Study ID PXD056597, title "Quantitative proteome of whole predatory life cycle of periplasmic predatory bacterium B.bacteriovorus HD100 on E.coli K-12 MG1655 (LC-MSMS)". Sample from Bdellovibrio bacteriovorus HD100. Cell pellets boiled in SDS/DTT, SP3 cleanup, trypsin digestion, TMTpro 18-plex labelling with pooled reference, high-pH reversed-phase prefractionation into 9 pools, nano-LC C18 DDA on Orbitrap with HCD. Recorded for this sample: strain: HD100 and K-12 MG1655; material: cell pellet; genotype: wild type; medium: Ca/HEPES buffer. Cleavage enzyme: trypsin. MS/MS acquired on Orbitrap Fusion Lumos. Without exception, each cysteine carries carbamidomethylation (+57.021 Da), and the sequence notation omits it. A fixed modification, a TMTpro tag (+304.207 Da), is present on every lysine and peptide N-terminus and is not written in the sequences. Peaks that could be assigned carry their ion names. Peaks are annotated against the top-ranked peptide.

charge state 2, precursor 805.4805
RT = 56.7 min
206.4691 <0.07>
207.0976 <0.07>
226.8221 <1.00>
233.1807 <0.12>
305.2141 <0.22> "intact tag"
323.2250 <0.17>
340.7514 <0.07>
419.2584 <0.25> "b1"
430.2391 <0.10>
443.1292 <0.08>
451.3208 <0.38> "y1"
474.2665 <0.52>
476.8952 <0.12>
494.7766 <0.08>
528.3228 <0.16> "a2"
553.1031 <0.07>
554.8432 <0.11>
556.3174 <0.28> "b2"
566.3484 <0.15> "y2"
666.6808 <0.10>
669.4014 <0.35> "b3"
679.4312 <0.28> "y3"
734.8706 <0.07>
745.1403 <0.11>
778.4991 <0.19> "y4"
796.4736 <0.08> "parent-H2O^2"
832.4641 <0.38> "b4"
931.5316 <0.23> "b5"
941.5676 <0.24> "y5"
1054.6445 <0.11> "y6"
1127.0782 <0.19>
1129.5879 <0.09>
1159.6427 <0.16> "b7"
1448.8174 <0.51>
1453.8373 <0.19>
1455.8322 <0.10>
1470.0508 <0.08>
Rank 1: NHLYVIDK [99%]
Modifications: only the fixed ones | Chemical formula: C62[13C]14H122N14[15N]4O19 | Explained intensity: 46% | Bonds covered: 7 of 7 | Stretches of unproven order: none